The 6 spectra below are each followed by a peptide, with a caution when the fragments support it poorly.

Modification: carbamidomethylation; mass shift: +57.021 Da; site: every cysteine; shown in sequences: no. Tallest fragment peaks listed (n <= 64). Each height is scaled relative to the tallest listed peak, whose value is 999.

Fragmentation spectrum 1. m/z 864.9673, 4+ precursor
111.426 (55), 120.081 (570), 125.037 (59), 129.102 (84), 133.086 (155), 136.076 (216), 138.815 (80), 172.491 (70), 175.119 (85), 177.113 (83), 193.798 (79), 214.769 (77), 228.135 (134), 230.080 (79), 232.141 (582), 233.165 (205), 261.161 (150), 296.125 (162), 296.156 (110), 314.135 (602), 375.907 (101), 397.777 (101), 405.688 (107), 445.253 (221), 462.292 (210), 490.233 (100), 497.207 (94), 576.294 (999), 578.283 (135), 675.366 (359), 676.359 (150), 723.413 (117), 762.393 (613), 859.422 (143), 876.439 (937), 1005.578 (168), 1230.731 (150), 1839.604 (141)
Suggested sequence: LIIRAEELAQMWKVVNLPTDLFNSVMNVGR, probability 0.60
Precursor neutral mass: 3455.840 Da
Fragment assignments:
111.426 55 ?
120.081 570 immonium F
125.037 59 ?
129.102 84 ?
133.086 155 ?
136.076 216 ?
138.815 80 ?
172.491 70 ?
175.119 85 y1
177.113 83 ?
193.798 79 ?
214.769 77 ?
228.135 134 internal NL
230.080 79 ?
232.141 582 y2
233.165 205 internal LF-CO
261.161 150 internal LF
296.125 162 internal PTD-H2O
296.156 110 ?
314.135 602 internal PTD
375.907 101 ?
397.777 101 ?
405.688 107 ?
445.253 221 y4
462.292 210 ?
490.233 100 internal DLFN
497.207 94 ?
576.294 999 y5
578.283 135 ?
675.366 359 y6
676.359 150 ?
723.413 117 ?
762.393 613 y7
859.422 143 ?
876.439 937 y8
1005.578 168 ?
1230.731 150 ?
1839.604 141 ?

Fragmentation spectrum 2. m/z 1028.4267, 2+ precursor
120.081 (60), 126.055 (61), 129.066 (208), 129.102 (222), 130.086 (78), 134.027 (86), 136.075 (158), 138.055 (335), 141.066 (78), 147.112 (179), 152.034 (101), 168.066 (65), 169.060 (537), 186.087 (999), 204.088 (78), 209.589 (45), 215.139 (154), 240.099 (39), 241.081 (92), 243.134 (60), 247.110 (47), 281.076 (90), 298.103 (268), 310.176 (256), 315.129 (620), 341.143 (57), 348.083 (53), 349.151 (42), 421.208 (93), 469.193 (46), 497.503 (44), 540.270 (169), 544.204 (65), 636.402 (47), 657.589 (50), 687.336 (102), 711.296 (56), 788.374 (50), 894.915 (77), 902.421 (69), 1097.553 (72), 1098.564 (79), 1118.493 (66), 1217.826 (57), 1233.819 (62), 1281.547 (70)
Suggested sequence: GQELCADYSENTFTEYK selected as M+1, probability 0.85
PTMs: only the fixed ones; Source protein: Vitamin D-binding protein (GC, P02774); Protein's organism: Homo sapiens; Precursor neutral mass: 2054.839 Da (M+1 peak)
Fragment assignments:
120.081 60 immonium F
126.055 61 ?
129.066 208 ?
129.102 222 y1-H2O
130.086 78 y1-NH3
134.027 86 ?
136.075 158 immonium Y
138.055 335 ?
141.066 78 ?
147.112 179 y1
152.034 101 ?
168.066 65 ?
169.060 537 b2-NH3
186.087 999 b2
204.088 78 ?
209.589 45 ?
215.139 154 internal EL-CO
240.099 39 ?
241.081 92 ?
243.134 60 internal EL
247.110 47 ?
281.076 90 ?
298.103 268 b3-NH3
310.176 256 y2
315.129 620 b3
341.143 57 ?
348.083 53 ?
349.151 42 ?
421.208 93 y3-H2O
469.193 46 ?
497.503 44 ?
540.270 169 y4
544.204 65 ?
636.402 47 ?
657.589 50 ?
687.336 102 y5
711.296 56 ?
788.374 50 y6
894.915 77 ?
902.421 69 y7
1097.553 72 ?
1098.564 79 ?
1118.493 66 y9
1217.826 57 ?
1233.819 62 ?
1281.547 70 y10

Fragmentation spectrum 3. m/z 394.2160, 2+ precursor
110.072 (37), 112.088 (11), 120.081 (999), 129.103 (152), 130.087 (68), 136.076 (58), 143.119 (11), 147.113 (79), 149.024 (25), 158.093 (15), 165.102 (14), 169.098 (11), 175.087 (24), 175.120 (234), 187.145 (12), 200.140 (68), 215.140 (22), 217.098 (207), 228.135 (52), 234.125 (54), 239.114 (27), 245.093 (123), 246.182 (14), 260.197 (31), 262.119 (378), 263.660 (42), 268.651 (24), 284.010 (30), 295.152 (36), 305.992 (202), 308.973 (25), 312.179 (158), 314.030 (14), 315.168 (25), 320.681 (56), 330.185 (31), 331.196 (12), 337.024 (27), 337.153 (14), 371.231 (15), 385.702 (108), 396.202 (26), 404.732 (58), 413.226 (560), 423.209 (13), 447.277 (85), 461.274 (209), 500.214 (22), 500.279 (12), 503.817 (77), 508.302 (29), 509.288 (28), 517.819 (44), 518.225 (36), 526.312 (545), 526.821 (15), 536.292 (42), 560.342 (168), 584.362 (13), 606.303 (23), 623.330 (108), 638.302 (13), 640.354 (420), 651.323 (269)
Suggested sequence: FNITHR, probability 0.80; or FNLTHR, probability 0.15
Precursor neutral mass: 786.417 Da
Fragment assignments for the first candidate:
110.072 37 immonium H
112.088 11 immonium R-NH3
120.081 999 immonium F
129.103 152 ?
130.087 68 ?
136.076 58 ?
143.119 11 ?
147.113 79 ?
149.024 25 ?
158.093 15 y1-NH3
165.102 14 ?
169.098 11 ?
175.087 24 ?
175.120 234 y1
187.145 12 internal IT-CO
200.140 68 internal NI-CO
215.140 22 internal IT
217.098 207 ?
228.135 52 internal NI
234.125 54 a2
239.114 27 internal TH
245.093 123 b2-NH3
246.182 14 ?
260.197 31 ?
262.119 378 b2
263.660 42 y4^2
268.651 24 ?
284.010 30 ?
295.152 36 y2-NH3
305.992 202 ?
308.973 25 ?
312.179 158 y2
314.030 14 ?
315.168 25 ?
320.681 56 y5^2
330.185 31 ?
331.196 12 ?
337.024 27 ?
337.153 14 ?
371.231 15 ?
385.702 108 p-NH3^2
396.202 26 y3-NH3
404.732 58 ?
413.226 560 y3
423.209 13 ?
447.277 85 ?
461.274 209 ?
500.214 22 ?
500.279 12 ?
503.817 77 ?
508.302 29 y4-H2O
509.288 28 y4-NH3
517.819 44 ?
518.225 36 ?
526.312 545 y4
526.821 15 ?
536.292 42 ?
560.342 168 ?
584.362 13 ?
606.303 23 ?
623.330 108 y5-NH3
638.302 13 ?
640.354 420 y5
651.323 269 ?

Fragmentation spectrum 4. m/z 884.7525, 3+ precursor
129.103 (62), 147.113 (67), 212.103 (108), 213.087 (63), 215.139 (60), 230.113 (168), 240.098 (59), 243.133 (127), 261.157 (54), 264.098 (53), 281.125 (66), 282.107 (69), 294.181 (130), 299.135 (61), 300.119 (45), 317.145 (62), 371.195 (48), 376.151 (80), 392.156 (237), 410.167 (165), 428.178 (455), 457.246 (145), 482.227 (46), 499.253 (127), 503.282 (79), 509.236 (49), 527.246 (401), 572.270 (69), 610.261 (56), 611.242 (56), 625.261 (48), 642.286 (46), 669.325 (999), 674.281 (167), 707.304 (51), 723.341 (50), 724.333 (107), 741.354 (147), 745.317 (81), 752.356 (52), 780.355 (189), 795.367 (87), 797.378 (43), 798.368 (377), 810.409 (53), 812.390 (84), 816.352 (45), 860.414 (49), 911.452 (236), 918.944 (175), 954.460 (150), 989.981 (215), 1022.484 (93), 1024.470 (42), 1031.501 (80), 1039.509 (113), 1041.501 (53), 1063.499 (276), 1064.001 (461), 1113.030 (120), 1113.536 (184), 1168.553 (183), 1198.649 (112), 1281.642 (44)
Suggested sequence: IEGGNGNVATQQN[Deamidated]SLEQLEPDYFK, probability 0.40; or IEGGNGNVATQQ[Deamidated]NSLEQLEPDYFK, probability 0.35; or IEGGNGNVATQ[Deamidated]QNSLEQLEPDYFK, probability 0.20
Source protein: Receptor-binding cancer antigen expressed on SiSo cells (EBAG9, O00559); Protein's organism: Homo sapiens; Precursor neutral mass: 2651.236 Da
Fragment assignments for the first candidate:
129.103 62 y1-H2O
147.113 67 y1
212.103 108 internal TQ-H2O
213.087 63 internal PD
215.139 60 a2
230.113 168 internal TQ
240.098 59 ?
243.133 127 b2
261.157 54 ?
264.098 53 ?
281.125 66 ?
282.107 69 ?
294.181 130 y2
299.135 61 ?
300.119 45 ?
317.145 62 ?
371.195 48 internal LEQ
376.151 80 internal PDY
392.156 237 ?
410.167 165 ?
428.178 455 ?
457.246 145 y3
482.227 46 ?
499.253 127 ?
503.282 79 ?
509.236 49 ?
527.246 401 ?
572.270 69 y4
610.261 56 ?
611.242 56 ?
625.261 48 b7-NH3
642.286 46 b7
669.325 999 y5
674.281 167 ?
707.304 51 ?
723.341 50 b8-H2O
724.333 107 b8-NH3
741.354 147 b8
745.317 81 ?
752.356 52 ?
780.355 189 y6-H2O
795.367 87 b9-NH3
797.378 43 y13-H2O^2
798.368 377 y6
810.409 53 ?
812.390 84 b9
816.352 45 ?
860.414 49 ?
911.452 236 y7
918.944 175 ?
954.460 150 ?
989.981 215 ?
1022.484 93 y8-NH3
1024.470 42 b11-NH3
1031.501 80 ?
1039.509 113 y8
1041.501 53 b11
1063.499 276 ?
1064.001 461 ?
1113.030 120 ?
1113.536 184 ?
1168.553 183 y9
1198.649 112 ?
1281.642 44 y10

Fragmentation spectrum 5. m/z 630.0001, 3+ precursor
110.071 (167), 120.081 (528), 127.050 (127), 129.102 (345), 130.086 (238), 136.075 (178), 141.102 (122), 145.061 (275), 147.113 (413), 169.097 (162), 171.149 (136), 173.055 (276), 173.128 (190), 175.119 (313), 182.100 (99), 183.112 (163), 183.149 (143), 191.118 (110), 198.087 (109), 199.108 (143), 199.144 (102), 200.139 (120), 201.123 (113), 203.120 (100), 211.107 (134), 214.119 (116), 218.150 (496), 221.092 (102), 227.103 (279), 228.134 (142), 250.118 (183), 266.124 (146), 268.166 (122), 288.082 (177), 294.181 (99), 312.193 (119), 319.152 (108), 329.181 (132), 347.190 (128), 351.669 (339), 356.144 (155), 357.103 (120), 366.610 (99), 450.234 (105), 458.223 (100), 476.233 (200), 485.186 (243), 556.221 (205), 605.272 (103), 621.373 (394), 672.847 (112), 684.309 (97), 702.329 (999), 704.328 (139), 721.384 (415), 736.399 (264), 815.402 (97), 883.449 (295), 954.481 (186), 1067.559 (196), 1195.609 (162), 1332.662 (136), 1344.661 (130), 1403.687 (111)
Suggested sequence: EGIFPAVFVRPCPAEAK, probability 0.90
PTMs: only the fixed ones; Precursor neutral mass: 1886.978 Da
Fragment assignments:
110.071 167 ?
120.081 528 immonium F
127.050 127 ?
129.102 345 y1-H2O
130.086 238 y1-NH3
136.075 178 ?
141.102 122 ?
145.061 275 ?
147.113 413 y1
169.097 162 ?
171.149 136 ?
173.055 276 ?
173.128 190 ?
175.119 313 ?
182.100 99 ?
183.112 163 ?
183.149 143 ?
191.118 110 ?
198.087 109 ?
199.108 143 ?
199.144 102 ?
200.139 120 y2-H2O
201.123 113 y2-NH3
203.120 100 ?
211.107 134 ?
214.119 116 ?
218.150 496 y2
221.092 102 ?
227.103 279 ?
228.134 142 ?
250.118 183 ?
266.124 146 ?
268.166 122 internal PAV
288.082 177 ?
294.181 99 ?
312.193 119 ?
319.152 108 ?
329.181 132 y3-H2O
347.190 128 y3
351.669 339 ?
356.144 155 ?
357.103 120 ?
366.610 99 ?
450.234 105 ?
458.223 100 ?
476.233 200 ?
485.186 243 ?
556.221 205 ?
605.272 103 ?
621.373 394 ?
672.847 112 ?
684.309 97 ?
702.329 999 ?
704.328 139 ?
721.384 415 y13^2
736.399 264 ?
815.402 97 ?
883.449 295 ?
954.481 186 ?
1067.559 196 ?
1195.609 162 ?
1332.662 136 ?
1344.661 130 ?
1403.687 111 ?

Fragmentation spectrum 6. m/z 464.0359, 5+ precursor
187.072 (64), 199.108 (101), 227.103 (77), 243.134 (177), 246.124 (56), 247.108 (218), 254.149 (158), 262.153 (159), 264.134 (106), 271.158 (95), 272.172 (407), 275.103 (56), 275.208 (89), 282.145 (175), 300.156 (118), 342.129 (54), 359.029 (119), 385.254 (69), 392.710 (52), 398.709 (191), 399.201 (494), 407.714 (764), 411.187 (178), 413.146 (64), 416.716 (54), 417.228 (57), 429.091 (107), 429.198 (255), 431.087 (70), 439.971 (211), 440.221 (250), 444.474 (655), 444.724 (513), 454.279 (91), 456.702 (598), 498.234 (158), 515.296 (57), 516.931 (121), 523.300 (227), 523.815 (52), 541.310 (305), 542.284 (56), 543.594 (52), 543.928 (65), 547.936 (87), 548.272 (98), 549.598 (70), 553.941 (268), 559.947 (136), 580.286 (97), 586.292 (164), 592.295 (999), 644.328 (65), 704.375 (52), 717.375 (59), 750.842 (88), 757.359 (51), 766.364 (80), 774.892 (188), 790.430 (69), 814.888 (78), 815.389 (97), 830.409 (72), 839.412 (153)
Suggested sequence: EGLELPEDEEEKKKQ[Deamidated]EEKK, probability 0.99
PTMs: deamidation on Q15; Precursor neutral mass: 2315.143 Da
Fragment assignments:
187.072 64 b2
199.108 101 ?
227.103 77 ?
243.134 177 ?
246.124 56 ?
247.108 218 ?
254.149 158 ?
262.153 159 ?
264.134 106 ?
271.158 95 ?
272.172 407 ?
275.103 56 ?
275.208 89 y2
282.145 175 b3-H2O
300.156 118 b3
342.129 54 internal PED
359.029 119 ?
385.254 69 ?
392.710 52 ?
398.709 191 ?
399.201 494 ?
407.714 764 ?
411.187 178 b4-H2O
413.146 64 ?
416.716 54 ?
417.228 57 ?
429.091 107 ?
429.198 255 b4
431.087 70 ?
439.971 211 ?
440.221 250 ?
444.474 655 ?
444.724 513 ?
454.279 91 ?
456.702 598 ?
498.234 158 ?
515.296 57 y8-NH3^2
516.931 121 y12^3
523.300 227 ?
523.815 52 y8^2
541.310 305 ?
542.284 56 b5
543.594 52 ?
543.928 65 ?
547.936 87 ?
548.272 98 ?
549.598 70 ?
553.941 268 ?
559.947 136 y13^3
580.286 97 ?
586.292 164 ?
592.295 999 y14^3
644.328 65 y5-H2O
704.375 52 ?
717.375 59 y11^2
750.842 88 ?
757.359 51 ?
766.364 80 ?
774.892 188 y12^2
790.430 69 y6
814.888 78 ?
815.389 97 ?
830.409 72 y13-H2O^2
839.412 153 y13^2

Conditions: The origin of the sample is Homo sapiens. Proteins were subjected to digestion with trypsin. The method of fragmentation was HCD.